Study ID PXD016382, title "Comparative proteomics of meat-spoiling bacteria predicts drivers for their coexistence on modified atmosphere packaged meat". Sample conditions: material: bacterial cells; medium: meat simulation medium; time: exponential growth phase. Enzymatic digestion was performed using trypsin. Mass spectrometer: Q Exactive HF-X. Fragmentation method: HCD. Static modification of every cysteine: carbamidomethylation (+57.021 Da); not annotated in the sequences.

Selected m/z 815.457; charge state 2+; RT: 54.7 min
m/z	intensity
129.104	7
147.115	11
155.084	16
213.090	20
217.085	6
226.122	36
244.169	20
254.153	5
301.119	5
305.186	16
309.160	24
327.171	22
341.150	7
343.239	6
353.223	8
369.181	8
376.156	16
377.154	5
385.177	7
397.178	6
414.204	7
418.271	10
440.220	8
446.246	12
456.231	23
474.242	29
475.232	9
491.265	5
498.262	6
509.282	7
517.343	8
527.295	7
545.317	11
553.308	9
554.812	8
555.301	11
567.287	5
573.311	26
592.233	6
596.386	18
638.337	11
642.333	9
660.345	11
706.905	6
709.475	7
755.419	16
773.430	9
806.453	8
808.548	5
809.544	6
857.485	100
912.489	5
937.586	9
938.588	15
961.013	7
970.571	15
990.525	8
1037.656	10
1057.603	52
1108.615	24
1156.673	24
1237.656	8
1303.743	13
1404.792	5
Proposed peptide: PGATFVSIPQDVISAK
Posterior probability: 0.99
Modifications: none
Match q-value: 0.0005
Precursor neutral mass: 1628.899 Da
Labelled peaks:
y1-H2O	129.104
y1	147.115
b2	155.084
b3	226.122
y3	305.186
b4-H2O	309.160
b4	327.171
PQD internal	341.150
y4	418.271
PQDV internal	440.220
a5	446.246
b5-H2O	456.231
b5	474.242
y5	517.343
a6	545.317
PQDVI internal	553.308
b6-H2O	555.301
b6	573.311
b7-H2O	642.333
b7	660.345
b8-H2O	755.419
b8	773.430
p-H2O^2	806.453
y8	857.485
y9	970.571
y10	1057.603
y11	1156.673
y12	1303.743
y13	1404.792